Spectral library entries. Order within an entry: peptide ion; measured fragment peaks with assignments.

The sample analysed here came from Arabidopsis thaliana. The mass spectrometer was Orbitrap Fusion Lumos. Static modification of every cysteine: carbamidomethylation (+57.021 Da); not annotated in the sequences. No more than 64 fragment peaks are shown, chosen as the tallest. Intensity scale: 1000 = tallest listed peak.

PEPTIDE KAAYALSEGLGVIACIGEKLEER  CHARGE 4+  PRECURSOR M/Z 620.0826
(737.391,1000) = y(13)^2+
(659.346,793) = y(11)^2+
(602.804,650) = y(10)^2+
(891.458,595) = b(9)
(860.448,336) = y(7)
(618.362,234) = b(6)
(822.443,224) = y(15)^2+
(129.102,221) = internal GV-CO
(567.284,208) = y(9)^2+
(1204.600,190) = y(10)
(747.416,188)
(1061.561,186) = b(11)
(708.880,185) = y(12)^2+
(702.858,183)
(505.278,178) = b(5)
(973.533,161) = y(8)
(120.081,138)
(1133.562,135) = y(9)
(143.118,135)
(866.783,125)
(304.162,120) = y(2)
(324.120,106)
(637.337,99)
(409.208,96) = b(8)-NH3^2+
(270.182,94) = internal LGV
(191.118,88)
(705.398,87) = b(7)
(674.386,84) = y(5)
(121.078,84)
(136.076,82) = imm(Y)
(687.384,82) = b(7)-H2O
(131.097,78)
(793.936,78) = y(14)^2+
(175.118,77) = y(1)
(828.439,74)
(834.432,73) = b(8)
(274.103,72) = internal SEG
(437.201,72)
(217.082,70) = internal SE
(345.159,69) = internal IAC
(1004.544,68) = b(10)
(873.448,68) = b(9)-H2O
(408.716,65) = b(8)-H2O^2+
(201.123,65) = internal LS
(1317.685,63) = y(11)
(209.092,63)
(904.471,62)
(1160.634,60) = b(12)
(546.289,56) = y(4)
(752.402,56)
(817.420,55)
(930.483,54) = y(17)^2+
(341.219,52) = internal GVIA
(442.741,51)
(803.424,49) = y(6)
(185.165,48)
(446.233,48) = b(9)^2+
(344.195,47) = b(7)-H2O^2+
(434.240,46) = b(4)
(219.113,46)
(157.097,45) = internal GV
(785.424,44)
(199.071,43) = internal SE-H2O
(884.476,43)
Probability: 99%